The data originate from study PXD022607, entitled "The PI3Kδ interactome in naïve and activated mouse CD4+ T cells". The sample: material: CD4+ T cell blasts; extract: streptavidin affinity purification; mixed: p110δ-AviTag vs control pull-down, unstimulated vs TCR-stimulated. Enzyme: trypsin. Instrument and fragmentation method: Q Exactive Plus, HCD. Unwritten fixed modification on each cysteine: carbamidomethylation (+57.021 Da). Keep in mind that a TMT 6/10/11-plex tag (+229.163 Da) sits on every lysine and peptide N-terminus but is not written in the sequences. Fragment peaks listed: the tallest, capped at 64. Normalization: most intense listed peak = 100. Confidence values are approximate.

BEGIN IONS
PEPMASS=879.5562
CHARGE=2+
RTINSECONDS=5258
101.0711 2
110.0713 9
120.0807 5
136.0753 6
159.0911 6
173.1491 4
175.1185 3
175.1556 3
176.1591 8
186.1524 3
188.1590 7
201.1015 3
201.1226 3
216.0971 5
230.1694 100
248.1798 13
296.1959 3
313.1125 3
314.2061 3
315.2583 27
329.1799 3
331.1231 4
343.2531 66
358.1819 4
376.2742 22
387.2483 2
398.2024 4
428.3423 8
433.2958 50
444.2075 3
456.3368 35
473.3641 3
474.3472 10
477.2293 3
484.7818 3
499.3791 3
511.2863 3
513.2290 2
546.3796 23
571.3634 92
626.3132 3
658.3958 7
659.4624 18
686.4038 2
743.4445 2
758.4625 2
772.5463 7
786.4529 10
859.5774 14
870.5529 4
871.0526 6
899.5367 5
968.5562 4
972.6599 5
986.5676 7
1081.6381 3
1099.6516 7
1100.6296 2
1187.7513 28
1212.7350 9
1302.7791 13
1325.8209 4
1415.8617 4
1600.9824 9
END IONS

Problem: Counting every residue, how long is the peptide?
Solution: Number of residues: 12.

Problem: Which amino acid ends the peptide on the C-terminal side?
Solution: K = lysine.

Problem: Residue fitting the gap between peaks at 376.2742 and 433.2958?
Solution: That is a gap of 57.0216, so it matches glycine (G) (residue mass 57.0215).

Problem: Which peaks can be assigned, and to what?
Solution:
| m/z | ion |
|---|---|
| 376.2742 | y1+ +K |
| 433.2958 | y2+ +G |
| 546.3796 | y3+ +I |
| 659.4624 | y4+ +L |
| 772.5463 | y5+ +L |
| 859.5774 | y6+ +S |
| 972.6599 | y7+ +I |
| 1187.7513 | y9+ +SQ |
| 1302.7791 | y10+ +N[Deamidated] |
| 1415.8617 | y11+ +I |
| 343.2531 | b1+ +L |
| 456.3368 | b2+ +I |
| 571.3634 | b3+ +N[Deamidated] |
| 658.3958 | b4+ +S |
| 786.4529 | b5+ +Q |
| 899.5367 | b6+ +I |
| 986.5676 | b7+ +S |
| 1099.6516 | b8+ +L |
| 1212.7350 | b9+ +L |
| 1325.8209 | b10+ +I |
| 968.5562 | b7-H2O+ |
| 1081.6381 | b8-H2O+ |
| 315.2583 | a1+ |
| 428.3423 | a2+ |
| 758.4625 | a5+ |
| 870.5529 | precursor-H2O++ |
| 871.0526 | precursor-NH3++ |
| 201.1226 | int(IS) |
| 216.0971 | int(SQ) |
| 296.1959 | int(ISL-H2O) |
| 313.1125 | int(N[Deamidated]SQ-H2O) |
| 314.2061 | int(ISL) |
| 329.1799 | int(SQI) |
| 331.1231 | int(N[Deamidated]SQ) |
| 444.2075 | int(IN[Deamidated]SQ) |
| 101.0711 | immonium Q |
| 230.1694 | intact tag |

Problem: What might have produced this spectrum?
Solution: LIN[Deamidated]SQISLLIGK, confident

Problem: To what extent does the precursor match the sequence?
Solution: theoretical_mz=879.5607; error=-5.1 ppm.

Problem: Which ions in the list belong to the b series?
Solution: b1, b2, b3, b4, b5, b6, b7, b8, b9 and b10.

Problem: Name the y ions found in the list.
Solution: y1, y2, y3, y4, y5, y6, y7, y9, y10 and y11.